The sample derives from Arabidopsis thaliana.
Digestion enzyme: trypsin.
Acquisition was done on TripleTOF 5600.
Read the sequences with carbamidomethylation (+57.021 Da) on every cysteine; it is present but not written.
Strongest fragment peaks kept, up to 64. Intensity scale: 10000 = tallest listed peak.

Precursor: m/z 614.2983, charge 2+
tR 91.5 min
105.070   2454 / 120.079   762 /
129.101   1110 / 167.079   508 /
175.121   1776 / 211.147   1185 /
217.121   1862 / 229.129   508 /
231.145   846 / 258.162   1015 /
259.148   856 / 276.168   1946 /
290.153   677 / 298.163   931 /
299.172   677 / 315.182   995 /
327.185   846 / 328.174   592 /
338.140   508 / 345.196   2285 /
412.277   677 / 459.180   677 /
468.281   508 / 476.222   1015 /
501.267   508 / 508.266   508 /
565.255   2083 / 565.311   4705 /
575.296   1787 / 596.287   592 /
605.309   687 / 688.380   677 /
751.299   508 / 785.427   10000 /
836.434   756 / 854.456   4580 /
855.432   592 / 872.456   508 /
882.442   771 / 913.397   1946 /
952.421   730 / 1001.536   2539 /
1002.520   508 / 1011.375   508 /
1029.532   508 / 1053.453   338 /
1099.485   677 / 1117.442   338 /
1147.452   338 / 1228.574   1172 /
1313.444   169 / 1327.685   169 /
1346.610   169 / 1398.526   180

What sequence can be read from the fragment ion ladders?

Precursor neutral mass is 1226.582 Da (m/z 614.2983, charge state 2+).

y ladder (C-terminus first), start = water + proton (19.018):
y1 175.121: +156.103 = R
y3 476.222: +301.101 = a mass that would fit D + W
y4 575.296: +99.074 = V
y5 688.380: +113.084 = L/I
y6 785.427: +97.047 = P
y7 952.421: +166.994 = S(+79.97)
y8 1099.485: +147.064 = F
How far from the last y ion to MH+? 128.10 = K

The steps fix KFS(+79.97)PLV[gap 301.101]R, where a mass stands for residues that they leave open. Leu and Ile weigh the same, so both are written L.

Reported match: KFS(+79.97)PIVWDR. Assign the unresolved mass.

301.101 Da is WD, whose residues add up to 301.106.
Whole peptide: calculated 1226.585 Da, measured 1226.582.

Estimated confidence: almost certain, 99%
Annotated peaks:
120.079 → immonium F
175.121 → y1
258.162 → b2-H2O
259.148 → b2-NH3
276.168 → b2
345.196 → b3-H3PO4
476.222 → y3
501.267 → y8-H3PO4²⁺
565.311 → precursor-H3PO4²⁺
575.296 → y4
688.380 → y5
785.427 → y6
854.456 → y7-H3PO4
952.421 → y7
1001.536 → y8-H3PO4
1053.453 → b8
1099.485 → y8